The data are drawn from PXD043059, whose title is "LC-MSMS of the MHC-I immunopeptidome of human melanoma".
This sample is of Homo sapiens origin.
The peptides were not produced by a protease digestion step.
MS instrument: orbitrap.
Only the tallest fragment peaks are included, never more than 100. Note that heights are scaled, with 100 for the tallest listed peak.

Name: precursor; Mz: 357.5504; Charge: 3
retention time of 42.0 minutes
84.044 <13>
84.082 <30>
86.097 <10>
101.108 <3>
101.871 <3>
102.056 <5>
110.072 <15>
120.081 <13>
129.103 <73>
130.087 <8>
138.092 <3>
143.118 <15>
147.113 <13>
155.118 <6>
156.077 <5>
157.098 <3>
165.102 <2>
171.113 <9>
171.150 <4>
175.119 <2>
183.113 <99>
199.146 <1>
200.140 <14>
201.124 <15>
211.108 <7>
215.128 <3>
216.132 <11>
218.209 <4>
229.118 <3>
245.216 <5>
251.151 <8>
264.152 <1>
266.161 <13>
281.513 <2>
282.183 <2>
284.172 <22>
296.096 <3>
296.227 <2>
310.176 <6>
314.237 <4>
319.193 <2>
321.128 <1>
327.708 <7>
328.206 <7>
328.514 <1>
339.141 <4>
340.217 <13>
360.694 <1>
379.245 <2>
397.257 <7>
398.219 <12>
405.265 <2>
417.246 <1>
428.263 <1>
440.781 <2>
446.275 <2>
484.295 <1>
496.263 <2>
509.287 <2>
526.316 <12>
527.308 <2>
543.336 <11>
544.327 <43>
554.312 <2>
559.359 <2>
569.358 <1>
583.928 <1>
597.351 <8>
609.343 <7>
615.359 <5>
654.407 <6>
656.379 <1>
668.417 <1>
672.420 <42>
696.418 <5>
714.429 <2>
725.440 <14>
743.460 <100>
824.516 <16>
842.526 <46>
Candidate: EVVAKFLHK
ID confidence: confident, 99%
Mods: none
Elemental formula: C51H83N13O12
Monoisotopic mass: 1069.6284 Da
Mass error: +0.9 ppm
Intensity explained: 67%
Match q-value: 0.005
Order not fixed by the main ion series: E1-V2
Annotation: 84.044: imm E-H2O, 84.082: imm K-NH3, 86.097: imm L/I, 101.108: imm K, 102.056: a1, 110.072: imm H, 120.081: imm F, 129.103: y1-H2O, 130.087: y1-NH3, 143.118: int(VA-CO), 147.113: y1, 171.113: int(VA), 171.150: int(VV-CO), 199.146: int(VV), 200.140: int(AK), 201.124: a2, 211.108: b2-H2O, 229.118: b2, 251.151: int(LH), 264.152: y4-NH3++, 266.161: y2-H2O, 281.513: y7+++, 284.172: y2, 310.176: b3-H2O, 379.245: y3-H2O, 397.257: y3, 398.219: int(FLH), 446.275: int(VAKF), 526.316: y4-H2O, 544.327: y4, 656.379: b6-H2O, 672.420: y5, 743.460: y6, 842.526: y7